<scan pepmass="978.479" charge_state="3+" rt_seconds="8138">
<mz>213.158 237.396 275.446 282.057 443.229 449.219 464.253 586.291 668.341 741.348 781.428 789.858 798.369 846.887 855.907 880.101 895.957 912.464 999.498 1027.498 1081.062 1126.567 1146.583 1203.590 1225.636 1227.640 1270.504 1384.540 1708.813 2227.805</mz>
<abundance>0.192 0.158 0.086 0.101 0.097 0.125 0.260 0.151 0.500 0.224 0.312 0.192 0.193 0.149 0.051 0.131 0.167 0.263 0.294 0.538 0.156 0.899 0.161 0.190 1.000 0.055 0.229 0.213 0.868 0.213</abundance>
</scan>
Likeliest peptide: VILC(+57.02)DRGANFGYDNLVVDMLGFSVMK [probable]
PTMs: carbamidomethylation on C4 | Monoisotopic mass: 2932.4285 Da | Intensity explained: 77% | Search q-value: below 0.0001
Ions assigned: 213.158 (b2); 443.229 (b8++); 449.219 (int(MLGF)); 464.253 (y4); 668.341 (y6); 741.348 (b13++); 781.428 (y7); 789.858 (b14-NH3++); 798.369 (b14++); 912.464 (y8); 999.498 (b9); 1027.498 (y9); 1126.567 (y10); 1146.583 (b10); 1203.590 (b11); 1225.636 (y11); 1708.813 (b15)

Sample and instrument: Taxonomy: Salmonella enterica subsp. enterica serovar Typhimurium str. 14028S. The study examines how Salmonella Typhimurium adapts its proteome to growth outside the host, combining nutrient-rich (LB) or minimal (PCN) medium with growth temperatures from 8 °C to 37 °C. Whole-cell lysates of wild-type cultures at late-log phase were analysed by label-free quantification, with three biological replicates per condition. Each lower temperature was compared with 37 °C in the same medium. Experimental condition: strain: 14028s (NCTC 12023); genotype: wild type; material: whole cell lysate; treatment: growth temperature 20 °C; medium: LB medium. Enzyme: trypsin. Spectra from Q Exactive.